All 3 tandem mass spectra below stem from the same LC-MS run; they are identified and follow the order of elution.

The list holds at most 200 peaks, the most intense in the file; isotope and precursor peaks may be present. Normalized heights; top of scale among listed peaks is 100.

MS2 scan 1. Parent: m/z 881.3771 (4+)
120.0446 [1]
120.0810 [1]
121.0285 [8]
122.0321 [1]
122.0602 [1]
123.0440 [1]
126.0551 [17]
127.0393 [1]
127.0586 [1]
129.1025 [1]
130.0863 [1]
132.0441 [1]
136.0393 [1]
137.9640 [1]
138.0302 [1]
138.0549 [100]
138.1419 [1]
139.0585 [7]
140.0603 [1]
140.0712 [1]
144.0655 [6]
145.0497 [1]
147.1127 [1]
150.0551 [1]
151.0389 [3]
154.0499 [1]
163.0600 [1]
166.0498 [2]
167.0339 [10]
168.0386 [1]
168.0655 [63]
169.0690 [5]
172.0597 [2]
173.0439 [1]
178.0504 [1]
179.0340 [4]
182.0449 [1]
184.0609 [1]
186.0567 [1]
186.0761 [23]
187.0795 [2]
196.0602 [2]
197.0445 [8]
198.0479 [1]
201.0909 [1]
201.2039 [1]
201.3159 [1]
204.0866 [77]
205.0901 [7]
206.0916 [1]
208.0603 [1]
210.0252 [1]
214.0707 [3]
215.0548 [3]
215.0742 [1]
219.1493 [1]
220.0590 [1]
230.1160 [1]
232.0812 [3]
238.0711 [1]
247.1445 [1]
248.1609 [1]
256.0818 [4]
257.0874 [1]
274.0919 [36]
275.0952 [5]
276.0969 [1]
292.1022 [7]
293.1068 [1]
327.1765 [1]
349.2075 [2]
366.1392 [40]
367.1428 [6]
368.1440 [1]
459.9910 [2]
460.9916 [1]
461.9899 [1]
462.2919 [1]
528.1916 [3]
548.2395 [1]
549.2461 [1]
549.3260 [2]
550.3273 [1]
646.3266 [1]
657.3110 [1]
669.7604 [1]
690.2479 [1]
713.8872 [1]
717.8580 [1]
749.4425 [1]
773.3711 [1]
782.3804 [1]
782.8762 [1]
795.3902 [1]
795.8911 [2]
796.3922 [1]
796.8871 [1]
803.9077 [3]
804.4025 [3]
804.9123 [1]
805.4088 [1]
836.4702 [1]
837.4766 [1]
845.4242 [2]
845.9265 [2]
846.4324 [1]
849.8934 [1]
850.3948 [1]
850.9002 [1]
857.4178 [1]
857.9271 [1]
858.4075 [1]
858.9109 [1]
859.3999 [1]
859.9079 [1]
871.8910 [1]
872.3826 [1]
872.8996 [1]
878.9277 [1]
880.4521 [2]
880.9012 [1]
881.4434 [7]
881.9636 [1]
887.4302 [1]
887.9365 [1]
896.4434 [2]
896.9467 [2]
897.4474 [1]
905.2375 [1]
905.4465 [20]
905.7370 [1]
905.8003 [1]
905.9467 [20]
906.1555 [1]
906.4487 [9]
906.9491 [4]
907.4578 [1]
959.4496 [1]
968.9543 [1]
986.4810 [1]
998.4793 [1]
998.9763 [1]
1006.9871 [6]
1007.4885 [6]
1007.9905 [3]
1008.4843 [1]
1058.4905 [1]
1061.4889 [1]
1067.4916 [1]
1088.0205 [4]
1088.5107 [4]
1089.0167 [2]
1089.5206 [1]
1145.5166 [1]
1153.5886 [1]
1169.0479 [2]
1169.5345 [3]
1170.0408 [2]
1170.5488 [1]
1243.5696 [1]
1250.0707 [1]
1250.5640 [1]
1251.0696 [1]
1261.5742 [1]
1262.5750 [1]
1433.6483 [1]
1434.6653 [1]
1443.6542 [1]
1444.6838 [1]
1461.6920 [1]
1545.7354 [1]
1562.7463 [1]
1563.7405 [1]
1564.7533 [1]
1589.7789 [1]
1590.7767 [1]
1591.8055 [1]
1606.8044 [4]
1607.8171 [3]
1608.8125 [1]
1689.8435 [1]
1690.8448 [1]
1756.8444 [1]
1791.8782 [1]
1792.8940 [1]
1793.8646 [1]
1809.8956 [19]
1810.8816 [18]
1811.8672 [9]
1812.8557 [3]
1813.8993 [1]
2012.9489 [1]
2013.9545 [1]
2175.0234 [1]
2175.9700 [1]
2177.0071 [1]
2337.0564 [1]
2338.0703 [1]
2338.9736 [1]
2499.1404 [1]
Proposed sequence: FVEGSHN[Glycan:HexNAc4Hex5NeuAc1]STVSLTTK at M+2 [probable]
Calculated mass: 3519.4769 Da
Explained intensity: 70%
Backbone bonds with an ion: 3 of 14
Protein: Apolipoprotein B-100 (APOB, P04114)
Location: 3405-3419
Species: Homo sapiens
Residues whose order the peaks leave open: F1-V10, S11-L12, T14-K15
Annotated peaks: HexNAc fragment (138.0549), HexNAc (204.0866), HexNAc-2H2O (168.0655), HexHexNAc (366.1392), NeuAc-H2O (274.0919), HexNAc-H2O (186.0761), Y1++ 13C (905.9467), Y1++ (905.4465), Y1 (1809.8956), Y1++ 13C2 (906.4487), HexNAc fragment 13C (139.0585), HexNAc 13C (205.0901), NeuAc (292.1022), HexHexNAc 13C (367.1428), Y2++ 13C (1007.4885), HexNAc fragment (144.0655), Y2++ (1006.9871), HexNAc-2H2O 13C (169.0690), NeuAc-H2O 13C (275.0952), Y0 (1606.8044), Y1++ 13C3 (906.9491), Y3++ (1088.0205), Hex2HexNAc (528.1916), Y0++ (803.9077), Y0 13C (1607.8171), Y2++ 13C2 (1007.9905), Y0++ 13C (804.4025), Y4++ (1169.0479), y5 (549.3260), HexNAc-H2O 13C (187.0795), y3 (349.2075), Y0 13C2 (1608.8125), Y2++ 13C3 (1008.4843), a2 (219.1493), y2 (248.1609), HexNAc 13C2 (206.0916), HexHexNAc 13C2 (368.1440), NeuAc-H2O 13C2 (276.0969), NeuAc 13C (293.1068), y1-H2O (129.1025), y5 13C (550.3273), HexNAc fragment 13C2 (140.0603)

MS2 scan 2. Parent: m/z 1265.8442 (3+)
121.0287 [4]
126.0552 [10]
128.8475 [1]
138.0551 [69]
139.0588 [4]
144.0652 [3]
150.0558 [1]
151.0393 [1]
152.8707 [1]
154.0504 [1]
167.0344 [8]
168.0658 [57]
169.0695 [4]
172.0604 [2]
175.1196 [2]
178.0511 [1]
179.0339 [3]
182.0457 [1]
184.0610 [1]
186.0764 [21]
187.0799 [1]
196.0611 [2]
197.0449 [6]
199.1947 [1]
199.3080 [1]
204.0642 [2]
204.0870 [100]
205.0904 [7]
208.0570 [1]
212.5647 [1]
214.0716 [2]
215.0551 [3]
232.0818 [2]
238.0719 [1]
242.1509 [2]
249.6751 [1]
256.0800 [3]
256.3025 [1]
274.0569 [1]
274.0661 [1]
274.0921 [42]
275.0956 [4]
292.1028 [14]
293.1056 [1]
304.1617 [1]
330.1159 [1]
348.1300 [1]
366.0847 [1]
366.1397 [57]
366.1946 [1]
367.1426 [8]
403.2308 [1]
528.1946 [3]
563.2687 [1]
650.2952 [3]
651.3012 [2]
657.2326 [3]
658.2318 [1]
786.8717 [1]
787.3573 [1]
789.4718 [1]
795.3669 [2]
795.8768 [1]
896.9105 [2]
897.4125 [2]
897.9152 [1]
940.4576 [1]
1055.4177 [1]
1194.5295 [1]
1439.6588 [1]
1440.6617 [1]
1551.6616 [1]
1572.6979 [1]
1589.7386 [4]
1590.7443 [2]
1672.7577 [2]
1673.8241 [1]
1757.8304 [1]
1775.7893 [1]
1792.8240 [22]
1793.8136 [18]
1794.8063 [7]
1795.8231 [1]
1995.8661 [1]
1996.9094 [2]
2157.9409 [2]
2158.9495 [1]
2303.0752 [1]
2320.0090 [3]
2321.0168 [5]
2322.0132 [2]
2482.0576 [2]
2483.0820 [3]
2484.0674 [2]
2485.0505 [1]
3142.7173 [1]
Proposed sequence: LQNNENN[Glycan:HexNAc4Hex5NeuAc2]ISC[Carbamidomethyl]VER at M+1 [probable]
Calculated mass: 3793.4988 Da
Explained intensity: 85%
Backbone bonds with an ion: 5 of 12
Residues whose order the peaks leave open: L1-Q2, N3-I8, S9-C10
Annotated peaks: HexNAc (204.0870), HexNAc fragment (138.0551), HexNAc-2H2O (168.0658), HexHexNAc (366.1397), NeuAc-H2O (274.0921), Y1 (1792.8240), HexNAc-H2O (186.0764), Y1 13C (1793.8136), NeuAc (292.1028), HexHexNAc 13C (367.1426), Y1 13C2 (1794.8063), HexNAc 13C (205.0904), Y4 13C (2321.0168), NeuAc-H2O 13C (275.0956), HexNAc-2H2O 13C (169.0695), HexNAc fragment 13C (139.0588), Y0 (1589.7386), y5 (650.2952), Y4 (2320.0090), HexHexNAcNeuAc (657.2326), HexNAc fragment (144.0652), Hex2HexNAc (528.1946), Y1++ (896.9105), Y0 13C (1590.7443), Y1++ 13C (897.4125), y5 13C (651.3012), Y5 (2482.0576), Y4 13C2 (2322.0132), y1 (175.1196), Y3 (2157.9409), b2 (242.1509), Y0++ (795.3669), Y3 13C (2158.9495), Y1 13C3 (1795.8231), NeuAc 13C (293.1056), y2 (304.1617), HexHexNAcNeuAc 13C (658.2318), y3 (403.2308), HexNAc-H2O 13C (187.0799), b8 (940.4576), Y1++ 13C2 (897.9152)

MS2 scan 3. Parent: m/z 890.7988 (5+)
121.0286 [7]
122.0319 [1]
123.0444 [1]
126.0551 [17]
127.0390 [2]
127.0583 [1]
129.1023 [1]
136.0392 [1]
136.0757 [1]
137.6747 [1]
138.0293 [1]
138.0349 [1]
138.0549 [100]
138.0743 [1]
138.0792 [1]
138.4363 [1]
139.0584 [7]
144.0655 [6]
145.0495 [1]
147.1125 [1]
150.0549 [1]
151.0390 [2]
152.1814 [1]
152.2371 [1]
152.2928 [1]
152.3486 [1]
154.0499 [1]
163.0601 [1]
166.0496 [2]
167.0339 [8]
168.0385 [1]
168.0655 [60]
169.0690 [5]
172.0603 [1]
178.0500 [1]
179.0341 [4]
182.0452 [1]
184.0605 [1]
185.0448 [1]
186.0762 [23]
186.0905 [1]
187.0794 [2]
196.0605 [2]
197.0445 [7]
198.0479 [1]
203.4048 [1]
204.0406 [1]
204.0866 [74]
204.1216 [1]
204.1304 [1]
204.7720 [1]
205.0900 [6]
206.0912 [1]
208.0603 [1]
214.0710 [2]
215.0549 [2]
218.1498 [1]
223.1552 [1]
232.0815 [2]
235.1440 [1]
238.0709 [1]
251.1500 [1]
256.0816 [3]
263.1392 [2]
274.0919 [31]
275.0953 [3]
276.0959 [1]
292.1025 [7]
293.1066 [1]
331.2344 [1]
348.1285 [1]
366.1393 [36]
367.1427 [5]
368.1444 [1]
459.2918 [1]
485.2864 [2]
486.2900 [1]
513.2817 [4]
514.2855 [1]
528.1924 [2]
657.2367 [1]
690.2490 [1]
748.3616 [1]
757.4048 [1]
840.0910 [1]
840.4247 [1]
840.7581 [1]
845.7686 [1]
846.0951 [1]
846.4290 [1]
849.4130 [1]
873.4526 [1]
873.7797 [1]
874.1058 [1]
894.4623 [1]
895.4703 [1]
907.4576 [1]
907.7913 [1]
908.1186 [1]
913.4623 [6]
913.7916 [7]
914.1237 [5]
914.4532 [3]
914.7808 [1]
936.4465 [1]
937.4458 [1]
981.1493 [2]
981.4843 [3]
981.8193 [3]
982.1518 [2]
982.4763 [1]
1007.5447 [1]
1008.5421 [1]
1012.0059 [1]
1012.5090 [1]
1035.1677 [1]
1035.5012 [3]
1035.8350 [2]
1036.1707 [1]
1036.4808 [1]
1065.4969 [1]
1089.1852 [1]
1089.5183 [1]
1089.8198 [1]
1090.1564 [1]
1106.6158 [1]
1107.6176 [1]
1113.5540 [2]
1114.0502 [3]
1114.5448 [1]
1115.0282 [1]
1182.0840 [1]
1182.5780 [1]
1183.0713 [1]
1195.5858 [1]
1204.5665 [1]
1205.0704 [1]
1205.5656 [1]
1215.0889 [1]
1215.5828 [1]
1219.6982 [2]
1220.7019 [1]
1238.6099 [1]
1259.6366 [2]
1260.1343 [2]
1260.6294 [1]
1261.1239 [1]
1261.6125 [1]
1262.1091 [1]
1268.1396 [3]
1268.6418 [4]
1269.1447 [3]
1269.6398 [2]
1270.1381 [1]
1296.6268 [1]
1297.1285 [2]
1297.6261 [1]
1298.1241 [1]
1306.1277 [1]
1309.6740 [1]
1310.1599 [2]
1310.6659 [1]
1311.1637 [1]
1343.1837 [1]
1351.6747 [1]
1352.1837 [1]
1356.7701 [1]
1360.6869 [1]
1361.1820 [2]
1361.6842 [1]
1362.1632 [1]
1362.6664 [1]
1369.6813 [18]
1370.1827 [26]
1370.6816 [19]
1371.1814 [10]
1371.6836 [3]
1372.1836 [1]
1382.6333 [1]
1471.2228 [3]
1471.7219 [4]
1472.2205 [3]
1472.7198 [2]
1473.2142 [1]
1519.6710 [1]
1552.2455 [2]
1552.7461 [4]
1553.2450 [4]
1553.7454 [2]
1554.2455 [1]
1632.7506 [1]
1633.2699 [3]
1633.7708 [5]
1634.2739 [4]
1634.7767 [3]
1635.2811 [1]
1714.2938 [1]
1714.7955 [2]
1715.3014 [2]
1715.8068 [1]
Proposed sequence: VYIHPFHLVIHN[Glycan:HexNAc4Hex5NeuAc1]ESTC[Carbamidomethyl]EQLAK at M+1 [probable]
Calculated mass: 4447.9510 Da
Explained intensity: 75%
Backbone bonds with an ion: 6 of 20
Protein: Angiotensinogen (AGT, P01019)
Location: 27-47
Species: Homo sapiens
Residues whose order the peaks leave open: V1-Y2, I3-H4, P5-V9, H11-E13, S14-E17, Q18-K21
Annotated peaks: HexNAc fragment (138.0549), HexNAc (204.0866), HexNAc-2H2O (168.0655), HexHexNAc (366.1393), NeuAc-H2O (274.0919), Y1++ 13C (1370.1827), HexNAc-H2O (186.0762), Y1++ 13C2 (1370.6816), Y1++ (1369.6813), Y1++ 13C3 (1371.1814), NeuAc (292.1025), Y1+++ 13C (913.7916), HexNAc fragment (144.0655), Y1+++ (913.4623), Y1+++ 13C2 (914.1237), HexHexNAc 13C (367.1427), Y4++ 13C (1633.7708), HexNAc-2H2O 13C (169.0690), Y0++ 13C (1268.6418), b4 (513.2817), Y4++ 13C2 (1634.2739), Y2++ 13C (1471.7219), Y3++ 13C (1552.7461), Y3++ 13C2 (1553.2450), NeuAc-H2O 13C (275.0953), Y2+++ 13C (981.4843), Y0++ (1268.1396), Y0++ 13C2 (1269.1447), Y2++ 13C2 (1472.2205), Y2+++ 13C2 (981.8193), Y1+++ 13C3 (914.4532), Y4++ (1633.2699), Y2++ (1471.2228), Y4++ 13C3 (1634.7767), Y3+++ 13C (1035.5012), Y3++ (1552.2455), Hex2HexNAc (528.1924), Y2+++ (981.1493), Y3++ 13C3 (1553.7454), Y3+++ 13C2 (1035.8350), HexNAc-H2O 13C (187.0794), b2 (263.1392), Y2++ 13C3 (1472.7198), a4 (485.2864), b10 (1219.6982), Y2+++ 13C3 (982.1518), Y0++ 13C3 (1269.6398), y8 (936.4465), Y3+++ (1035.1677), b9 (1106.6158), b10 13C (1220.7019), b4 13C (514.2855), y4 (459.2918), b9 13C (1107.6176), Y3+++ 13C3 (1036.1707), HexHexNAc 13C2 (368.1444), NeuAc 13C (293.1066), IH-CO internal (223.1552), y8 13C (937.4458), IH internal (251.1500), a4 13C (486.2900), y1-H2O (129.1023), NeuAc-H2O 13C2 (276.0959)

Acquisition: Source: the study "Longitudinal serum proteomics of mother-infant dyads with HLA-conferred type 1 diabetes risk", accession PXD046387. Sample source (organism): Homo sapiens. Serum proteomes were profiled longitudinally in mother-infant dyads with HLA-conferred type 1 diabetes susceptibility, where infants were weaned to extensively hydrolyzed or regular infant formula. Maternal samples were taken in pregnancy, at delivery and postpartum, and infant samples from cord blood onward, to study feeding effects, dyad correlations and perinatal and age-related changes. Sample details: material: serum; clinical group: HLA-conferred type 1 diabetes risk; time: time of delivery. enzyme=trypsin. Instrument and fragmentation method: Q Exactive HF, HCD.